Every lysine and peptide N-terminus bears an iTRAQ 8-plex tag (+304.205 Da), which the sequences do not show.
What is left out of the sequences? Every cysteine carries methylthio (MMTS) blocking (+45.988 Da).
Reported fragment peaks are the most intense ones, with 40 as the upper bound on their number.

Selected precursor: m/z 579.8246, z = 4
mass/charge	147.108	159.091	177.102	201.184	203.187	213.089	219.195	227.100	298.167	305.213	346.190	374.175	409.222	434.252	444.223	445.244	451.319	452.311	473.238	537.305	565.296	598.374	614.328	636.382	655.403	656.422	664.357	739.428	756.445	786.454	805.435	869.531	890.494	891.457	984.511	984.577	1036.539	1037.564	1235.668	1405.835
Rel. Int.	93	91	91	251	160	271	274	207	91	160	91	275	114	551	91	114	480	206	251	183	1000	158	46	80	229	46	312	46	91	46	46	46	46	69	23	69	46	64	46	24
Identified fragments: y1 (451.319) | y2 (598.374) | y3 (655.403) | y4 (756.445) | y5 (869.531) | y6 (984.577) | b1 (434.252) | b2 (565.296) | b3 (664.357) | b8 (1235.668) | y4-NH3 (739.428) | a2 (537.305) | a3 (636.382) | internal-PE (227.100) | internal-VPEF (473.238) | tag ion (305.213)
Putative peptide: EMVPEFVVPDLTGFK (confidence 99%)
Mods: only the fixed ones; Calculated monoisotopic mass: 2315.2697 Da; Matched intensity: 59%; Protein: Large ribosomal subunit protein mL41 (MRPL41, Q8IXM3); Neutral mass: 2315.269 Da

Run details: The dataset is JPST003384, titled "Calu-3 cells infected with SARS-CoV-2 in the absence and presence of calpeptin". The sample under study is from Homo sapiens. The sample: strain: Calu-3; material: cells. Cleavage enzyme: trypsin. Acquisition was done on TripleTOF 5600.